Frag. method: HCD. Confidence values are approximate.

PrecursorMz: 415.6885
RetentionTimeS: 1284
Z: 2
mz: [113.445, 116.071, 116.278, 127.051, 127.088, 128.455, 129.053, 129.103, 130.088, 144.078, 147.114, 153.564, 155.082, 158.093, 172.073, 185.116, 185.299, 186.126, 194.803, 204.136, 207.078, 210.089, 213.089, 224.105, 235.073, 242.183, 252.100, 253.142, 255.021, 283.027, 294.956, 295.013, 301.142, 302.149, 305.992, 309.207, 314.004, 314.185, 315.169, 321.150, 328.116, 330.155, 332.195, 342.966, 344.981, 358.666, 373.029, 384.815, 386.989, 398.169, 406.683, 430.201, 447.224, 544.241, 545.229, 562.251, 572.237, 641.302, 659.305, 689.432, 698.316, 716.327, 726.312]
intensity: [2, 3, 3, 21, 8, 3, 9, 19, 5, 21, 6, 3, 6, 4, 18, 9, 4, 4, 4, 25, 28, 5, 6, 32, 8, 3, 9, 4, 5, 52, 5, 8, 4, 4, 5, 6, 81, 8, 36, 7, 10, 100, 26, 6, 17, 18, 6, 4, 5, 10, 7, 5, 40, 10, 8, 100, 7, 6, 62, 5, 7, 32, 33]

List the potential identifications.
NGPDDQGK
Probability correct: 99%

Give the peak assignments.
147.114 (y1), 204.136 (y2), 332.195 (y3), 447.224 (y4), 562.251 (y5), 659.305 (y6), 330.155 (y6++), 716.327 (y7), 358.666 (y7++), 172.073 (b2), 129.103 (y1-H2O), 130.088 (y1-NH3), 186.126 (y2-H2O), 314.185 (y3-H2O), 315.169 (y3-NH3), 430.201 (y4-NH3), 544.241 (y5-H2O), 545.229 (y5-NH3), 321.150 (y6-H2O++), 698.316 (y7-H2O), 252.100 (b3-NH3), 144.078 (a2), 406.683 (p-H2O++), 127.088 (int. GP-CO), 155.082 (int. GP), 213.089 (int. PD), 328.116 (int. PDD)

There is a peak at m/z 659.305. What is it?
What appears at m/z 659.305 is y6, namely the last 6 residues (PDDQGK), charge 1+.

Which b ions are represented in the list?
b2.

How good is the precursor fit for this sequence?
Theoretical m/z 415.6856; mass error +7.0 ppm.

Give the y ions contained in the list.
y1, y2, y3, y4, y5, y6 and y7.